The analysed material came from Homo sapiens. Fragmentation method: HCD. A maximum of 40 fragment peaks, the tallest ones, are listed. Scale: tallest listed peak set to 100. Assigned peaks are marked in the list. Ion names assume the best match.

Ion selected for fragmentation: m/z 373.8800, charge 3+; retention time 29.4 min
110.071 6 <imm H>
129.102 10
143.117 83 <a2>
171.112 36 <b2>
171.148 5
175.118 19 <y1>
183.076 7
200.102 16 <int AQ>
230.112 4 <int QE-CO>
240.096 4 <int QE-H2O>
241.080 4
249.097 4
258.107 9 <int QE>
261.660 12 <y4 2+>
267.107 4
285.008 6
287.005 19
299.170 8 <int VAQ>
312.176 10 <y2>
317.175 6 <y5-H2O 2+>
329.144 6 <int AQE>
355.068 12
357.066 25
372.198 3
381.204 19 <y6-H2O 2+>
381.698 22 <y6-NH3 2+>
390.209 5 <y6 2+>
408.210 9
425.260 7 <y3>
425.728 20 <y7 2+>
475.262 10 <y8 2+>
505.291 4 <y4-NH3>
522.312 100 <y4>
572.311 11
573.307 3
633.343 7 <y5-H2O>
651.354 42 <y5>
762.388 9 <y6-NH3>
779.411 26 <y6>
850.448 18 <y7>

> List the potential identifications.
AVVAQEPLHR
Posterior probability: 0.99
Not ruled out: none

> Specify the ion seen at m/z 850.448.
mz=850.448; ion=y7; description=the last 7 residues (AQEPLHR), charge 1+

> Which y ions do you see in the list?
y1, y2, y3, y4, y5, y6, y7 and y8.